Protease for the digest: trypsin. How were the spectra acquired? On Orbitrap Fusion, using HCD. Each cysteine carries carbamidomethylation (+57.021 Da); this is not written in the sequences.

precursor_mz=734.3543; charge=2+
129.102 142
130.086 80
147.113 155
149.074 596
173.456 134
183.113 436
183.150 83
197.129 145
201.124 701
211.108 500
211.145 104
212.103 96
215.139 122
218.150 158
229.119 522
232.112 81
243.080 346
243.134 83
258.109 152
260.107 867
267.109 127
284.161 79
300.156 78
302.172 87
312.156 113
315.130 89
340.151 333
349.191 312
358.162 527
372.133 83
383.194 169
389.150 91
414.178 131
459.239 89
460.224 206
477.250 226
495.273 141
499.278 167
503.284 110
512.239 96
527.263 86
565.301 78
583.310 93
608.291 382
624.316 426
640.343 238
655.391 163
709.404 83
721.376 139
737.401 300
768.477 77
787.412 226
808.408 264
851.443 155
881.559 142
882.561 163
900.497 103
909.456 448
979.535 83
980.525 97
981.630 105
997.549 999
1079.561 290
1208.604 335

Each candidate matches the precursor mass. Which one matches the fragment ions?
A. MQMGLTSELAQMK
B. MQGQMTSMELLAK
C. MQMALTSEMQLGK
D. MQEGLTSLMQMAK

It is D, MQEGLTSLMQMAK. Matched fragment ions of the b and y series: 4 for A, 4 for B, 3 for C and 12 for D.

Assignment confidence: 99%
Annotated peaks: 129.10 [y1-H2O] | 130.09 [y1-NH3] | 147.11 [y1] | 201.12 [y2-NH3] | 218.15 [y2] | 232.11 [a2] | 243.08 [b2-NH3] | 260.11 [b2] | 284.16 [internal-LTS-H2O] | 300.16 [internal-EGL] | 302.17 [internal-LTS] | 315.13 [internal-QEG] | 349.19 [y3] | 389.15 [b3] | 459.24 [y4-H2O] | 460.22 [y4-NH3] | 477.25 [y4] | 608.29 [y5] | 721.38 [y6] | 808.41 [y7] | 909.46 [y8] | 1079.56 [y10] | 1208.60 [y11]